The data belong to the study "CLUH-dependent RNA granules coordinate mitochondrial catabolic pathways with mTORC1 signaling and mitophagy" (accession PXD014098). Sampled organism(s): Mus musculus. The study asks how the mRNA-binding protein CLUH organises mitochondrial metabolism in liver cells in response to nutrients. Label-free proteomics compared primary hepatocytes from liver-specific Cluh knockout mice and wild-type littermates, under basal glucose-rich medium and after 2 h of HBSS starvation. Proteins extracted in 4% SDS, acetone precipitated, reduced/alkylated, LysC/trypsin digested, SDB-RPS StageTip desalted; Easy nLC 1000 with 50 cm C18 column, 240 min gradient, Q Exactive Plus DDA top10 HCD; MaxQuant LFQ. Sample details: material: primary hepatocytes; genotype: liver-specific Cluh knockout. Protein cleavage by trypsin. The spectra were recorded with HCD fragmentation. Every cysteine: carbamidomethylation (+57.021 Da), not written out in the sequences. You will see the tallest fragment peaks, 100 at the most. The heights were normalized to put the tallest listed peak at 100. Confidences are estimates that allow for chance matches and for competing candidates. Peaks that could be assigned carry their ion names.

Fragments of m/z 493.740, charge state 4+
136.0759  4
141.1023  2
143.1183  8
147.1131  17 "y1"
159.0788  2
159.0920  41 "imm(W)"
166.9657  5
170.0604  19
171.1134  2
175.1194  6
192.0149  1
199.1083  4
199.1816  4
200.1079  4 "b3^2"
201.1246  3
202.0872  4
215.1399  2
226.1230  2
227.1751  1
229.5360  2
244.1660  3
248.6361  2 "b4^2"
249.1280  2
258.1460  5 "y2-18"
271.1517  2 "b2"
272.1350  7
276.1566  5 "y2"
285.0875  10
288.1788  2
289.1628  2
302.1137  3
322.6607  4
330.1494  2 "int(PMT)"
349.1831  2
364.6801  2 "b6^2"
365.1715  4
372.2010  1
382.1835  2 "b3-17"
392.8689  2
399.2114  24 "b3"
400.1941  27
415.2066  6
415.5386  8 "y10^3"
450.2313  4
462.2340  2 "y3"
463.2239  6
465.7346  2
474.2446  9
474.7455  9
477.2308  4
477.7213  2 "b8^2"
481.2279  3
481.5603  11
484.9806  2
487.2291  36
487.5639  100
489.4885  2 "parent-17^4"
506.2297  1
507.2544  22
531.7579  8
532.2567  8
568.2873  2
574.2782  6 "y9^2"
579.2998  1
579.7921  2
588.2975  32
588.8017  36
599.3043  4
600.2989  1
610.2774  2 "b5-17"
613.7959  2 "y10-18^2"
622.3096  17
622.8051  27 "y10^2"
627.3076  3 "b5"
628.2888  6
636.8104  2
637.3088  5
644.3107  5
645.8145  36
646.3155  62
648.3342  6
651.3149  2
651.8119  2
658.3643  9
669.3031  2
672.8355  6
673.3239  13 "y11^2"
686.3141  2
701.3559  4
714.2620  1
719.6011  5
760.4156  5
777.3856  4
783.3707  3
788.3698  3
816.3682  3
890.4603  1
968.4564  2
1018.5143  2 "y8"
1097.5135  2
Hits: {"RNQPMTPEAVRDN(deam)WEK": 0.85}
Elemental formula: C83H130N26O28S | Calculated mass: 1970.9269 Da | Bonds covered: 10 of 15 | Species: Mus musculus | Stretches of unproven order: R1-N2, A9-N13